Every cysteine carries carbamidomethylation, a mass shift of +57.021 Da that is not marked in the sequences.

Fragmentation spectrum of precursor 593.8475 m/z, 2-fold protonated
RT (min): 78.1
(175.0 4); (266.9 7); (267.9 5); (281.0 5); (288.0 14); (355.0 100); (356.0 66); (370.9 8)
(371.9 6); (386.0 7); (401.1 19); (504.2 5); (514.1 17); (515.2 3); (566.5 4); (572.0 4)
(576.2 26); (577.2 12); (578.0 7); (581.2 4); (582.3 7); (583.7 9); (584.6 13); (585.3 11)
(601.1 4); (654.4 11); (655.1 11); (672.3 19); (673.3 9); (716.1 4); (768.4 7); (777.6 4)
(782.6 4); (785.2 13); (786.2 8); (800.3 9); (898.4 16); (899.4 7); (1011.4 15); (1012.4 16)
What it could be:
  SSPGTRSLLLR: 95%
Mods: none
Chemical formula: C50H91N17O16
Calculated monoisotopic mass: 1185.6830 Da
Mass error: -2.1 ppm
Explained intensity: 23%
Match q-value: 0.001
Annotation: 288.0 is y2; 401.1 is y3; 514.1 is y4; 515.2 is y4 iso1; 584.6 is p-H2O 2+; 601.1 is y5; 786.2 is b8; 898.4 is y8-NH3; 899.4 is b9; 1012.4 is b10 or y9

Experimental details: Peptides were generated by digestion with trypsin. MS2 fragmentation method: CID. Fragment tolerance: 0.5 m/z.